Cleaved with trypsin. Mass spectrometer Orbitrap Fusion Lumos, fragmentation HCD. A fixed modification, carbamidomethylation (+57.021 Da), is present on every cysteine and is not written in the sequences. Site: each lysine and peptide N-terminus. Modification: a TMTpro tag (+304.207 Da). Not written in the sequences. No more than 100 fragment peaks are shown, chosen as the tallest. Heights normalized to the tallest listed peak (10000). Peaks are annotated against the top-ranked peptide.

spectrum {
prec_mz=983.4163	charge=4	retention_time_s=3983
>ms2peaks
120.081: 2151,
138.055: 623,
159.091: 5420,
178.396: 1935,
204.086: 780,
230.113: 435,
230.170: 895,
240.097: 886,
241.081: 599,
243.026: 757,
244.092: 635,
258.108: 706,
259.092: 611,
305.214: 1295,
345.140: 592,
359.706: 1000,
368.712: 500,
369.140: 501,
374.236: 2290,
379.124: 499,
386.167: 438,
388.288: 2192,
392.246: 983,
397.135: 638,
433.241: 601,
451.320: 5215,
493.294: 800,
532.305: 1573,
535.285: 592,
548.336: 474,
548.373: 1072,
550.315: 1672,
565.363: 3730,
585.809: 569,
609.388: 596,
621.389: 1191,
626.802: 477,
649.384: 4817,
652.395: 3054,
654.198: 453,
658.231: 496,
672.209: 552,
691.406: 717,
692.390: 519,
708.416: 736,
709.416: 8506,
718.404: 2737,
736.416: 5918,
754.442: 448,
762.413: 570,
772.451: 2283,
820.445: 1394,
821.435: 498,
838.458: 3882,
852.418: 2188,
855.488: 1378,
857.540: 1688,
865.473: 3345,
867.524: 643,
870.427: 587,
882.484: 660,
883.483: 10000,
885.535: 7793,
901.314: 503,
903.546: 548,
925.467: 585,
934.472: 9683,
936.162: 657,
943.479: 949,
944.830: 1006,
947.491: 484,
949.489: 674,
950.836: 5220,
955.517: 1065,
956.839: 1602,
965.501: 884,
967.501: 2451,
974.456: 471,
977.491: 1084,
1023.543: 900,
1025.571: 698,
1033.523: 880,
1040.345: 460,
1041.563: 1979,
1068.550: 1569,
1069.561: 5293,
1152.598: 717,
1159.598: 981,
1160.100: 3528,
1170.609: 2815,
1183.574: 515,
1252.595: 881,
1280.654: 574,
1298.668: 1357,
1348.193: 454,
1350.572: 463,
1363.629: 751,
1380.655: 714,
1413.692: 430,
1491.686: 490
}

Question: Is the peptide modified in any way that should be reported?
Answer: Yes, it is modified: phosphorylation on S11 and phosphorylation on S20.

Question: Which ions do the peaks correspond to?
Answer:
* 451.320 = y(1)+ +K
* 565.363 = y(2)+ +N
* 652.395 = y(3)+ +S
* 709.416 = y(4)+ +G
* 838.458 = y(5)+ +E
* 967.501 = y(6)+ +E
* 1068.550 = y(7)+ +T
* 1183.574 = y(8)+ +D
* 1350.572 = y(9)+ +S[+79.9663]
* 392.246 = b(1)+ +S
* 493.294 = b(2)+ +T
* 550.315 = b(3)+ +G
* 649.384 = b(4)+ +V
* 736.416 = b(5)+ +S
* 883.483 = b(6)+ +F
* 1069.561 = b(7)+ +W
* 1170.609 = b(8)+ +T
* 1298.668 = b(9)+ +Q
* 1413.692 = b(10)+ +D
* 548.336 = y(2)-NH3+
* 691.406 = y(4)-H2O+
* 692.390 = y(4)-NH3+
* 820.445 = y(5)-H2O+
* 821.435 = y(5)-NH3+
* 949.489 = y(6)-H2O+
* 1252.595 = y(9)-H3PO4+
* 626.802 = y(9)-H3PO4++
* 1380.655 = y(10)-H3PO4+
* 532.305 = b(3)-H2O+
* 718.404 = b(5)-H2O+
* 865.473 = b(6)-H2O+
* 1152.598 = b(8)-H2O+
* 1280.654 = b(9)-H2O+
* 621.389 = a(4)+
* 708.416 = a(5)+
* 855.488 = a(6)+
* 1041.563 = a(7)+
* 230.113 = TQ internal
* 240.097 = EQ-H2O internal
* 241.081 = EE-H2O internal
* 244.092 = QD internal
* 258.108 = EQ internal
* 259.092 = EE internal
* 345.140 = TQD internal
* 386.167 = QEQ internal
* 120.081 = F immonium
* 159.091 = W immonium
* 305.214 = tag ion

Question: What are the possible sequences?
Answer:
* STGVSFWTQDS[+79.9663]DENEQEQQS[+79.9663]DTEEGSNK (very strong)

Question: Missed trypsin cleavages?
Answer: No missed sites.

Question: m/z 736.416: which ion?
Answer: The signal at m/z 736.416 is annotated b(5)+: the first 5 residues (STGVS), charge 1+.

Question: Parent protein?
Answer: Protein phosphatase 1 regulatory subunit 12A (PPP1R12A, O14974), residues 852 to 879.